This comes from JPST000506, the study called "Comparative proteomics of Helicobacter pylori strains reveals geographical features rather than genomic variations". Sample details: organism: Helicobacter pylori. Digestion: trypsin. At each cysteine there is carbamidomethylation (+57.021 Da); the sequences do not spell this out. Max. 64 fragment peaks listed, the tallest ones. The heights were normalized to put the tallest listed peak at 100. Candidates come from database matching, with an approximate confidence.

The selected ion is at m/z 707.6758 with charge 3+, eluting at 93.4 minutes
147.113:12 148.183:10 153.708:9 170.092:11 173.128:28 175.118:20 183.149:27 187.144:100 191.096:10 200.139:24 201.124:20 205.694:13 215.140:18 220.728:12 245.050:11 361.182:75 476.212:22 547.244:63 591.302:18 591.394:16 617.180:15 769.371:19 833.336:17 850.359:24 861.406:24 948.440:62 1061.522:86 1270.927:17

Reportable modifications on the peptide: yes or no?
Yes. On the peptide: deamidation on N16.

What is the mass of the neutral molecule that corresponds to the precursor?
Subtract 1.00728 from the m/z and multiply the result by 3: 2120.006 Da.

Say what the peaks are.
175.12 [y1], 361.18 [y3], 476.21 [y4], 547.24 [y5], 861.41 [y8], 948.44 [y9], 1061.52 [y10], 215.14 [b2], 850.36 [b7], 833.34 [b7-NH3], 187.14 [a2], 173.13 [int LS-CO], 201.12 [int LS]

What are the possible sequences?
{"TIDNYENPILSSNLAN[+0.9840]GER": "99%"}

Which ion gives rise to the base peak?
Identity of m/z 187.144: a2 - the first 2 residues (TI), charge 1+, minus CO.

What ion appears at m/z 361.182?
Peak at m/z 361.182, assigned y3: the last 3 residues (GER), charge 1+.

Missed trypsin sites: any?
Missed sites: 0.